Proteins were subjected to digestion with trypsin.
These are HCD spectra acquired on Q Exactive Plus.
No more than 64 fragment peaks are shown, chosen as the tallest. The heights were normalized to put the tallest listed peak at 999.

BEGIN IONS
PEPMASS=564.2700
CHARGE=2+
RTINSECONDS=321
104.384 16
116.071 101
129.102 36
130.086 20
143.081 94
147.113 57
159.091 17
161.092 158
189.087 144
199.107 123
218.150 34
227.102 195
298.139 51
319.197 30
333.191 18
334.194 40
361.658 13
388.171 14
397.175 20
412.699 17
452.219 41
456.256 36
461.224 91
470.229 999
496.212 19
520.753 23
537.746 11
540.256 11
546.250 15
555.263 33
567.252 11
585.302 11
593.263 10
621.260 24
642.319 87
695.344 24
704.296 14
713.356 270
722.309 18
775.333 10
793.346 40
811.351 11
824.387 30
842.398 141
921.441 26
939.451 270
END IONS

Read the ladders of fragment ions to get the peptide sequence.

The precursor's neutral mass is 1126.525 Da, given m/z 564.2700 and charge 2+.

y series, C-terminal residue first, counted from water plus a proton (19.018):
y1 147.113: +128.095 = K
y2 218.150: +71.037 = A
y3 319.197: +101.047 = T
y4 456.256: +137.059 = H
y5 585.302: +129.046 = E
y6 642.319: +57.017 = G
y7 713.356: +71.037 = A
y8 842.398: +129.042 = E
y9 939.451: +97.053 = P
Delta (MH+ - last y): 188.08 = possibly G + M, or S + T

Combined: (188.08 Da)PEAGEHTAK. These steps give only the mass of each gap.

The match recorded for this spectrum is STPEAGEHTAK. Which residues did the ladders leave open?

- ST: calculated 188.080, observed 188.08
Its calculated mass is 1126.525 Da, and the precursor gives 1126.525.

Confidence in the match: 0.99
Peak identities: 129.102 y1-18; 130.086 y1-17; 147.113 y1; 161.092 a2; 189.087 b2; 199.107 internal-TP; 218.150 y2; 227.102 internal-PE; 298.139 internal-PEA; 319.197 y3; 397.175 b4-18; 412.699 y8-18^2; 456.256 y4; 461.224 y9-18^2; 470.229 y9^2; 520.753 y10^2; 555.263 parent-18^2; 585.302 y5; 621.260 internal-PEAGEH; 642.319 y6; 695.344 y7-18; 713.356 y7; 824.387 y8-18; 842.398 y8; 921.441 y9-18; 939.451 y9